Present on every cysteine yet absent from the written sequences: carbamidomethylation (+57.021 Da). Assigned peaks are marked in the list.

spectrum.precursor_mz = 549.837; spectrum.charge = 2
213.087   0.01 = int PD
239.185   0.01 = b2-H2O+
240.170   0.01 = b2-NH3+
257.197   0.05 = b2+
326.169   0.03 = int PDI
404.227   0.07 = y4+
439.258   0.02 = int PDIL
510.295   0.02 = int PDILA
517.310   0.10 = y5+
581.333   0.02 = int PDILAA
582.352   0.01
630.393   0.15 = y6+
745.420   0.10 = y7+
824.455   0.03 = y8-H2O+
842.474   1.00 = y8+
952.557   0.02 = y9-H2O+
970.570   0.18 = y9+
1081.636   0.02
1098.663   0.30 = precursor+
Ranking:
#1 KKPDILAASR | secure, 99%
Modified residues: none; Elemental formula: C48H87N15O14; Monoisotopic mass: 1097.6557 Da; Bonds covered: 6 of 9; Source protein: Signal recognition particle protein (srp, A0A0H3CCF4); Location: 390-399; Measured neutral mass: 1097.659 Da; Residues whose order the peaks leave open: A7-R10

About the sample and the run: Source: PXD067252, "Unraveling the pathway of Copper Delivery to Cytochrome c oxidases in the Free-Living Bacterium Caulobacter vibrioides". The sample under study is from Caulobacter vibrioides NA1000. Sample conditions: strain: NA1000; material: whole cells. The protease here was trypsin. Data were collected on timsTOF Pro.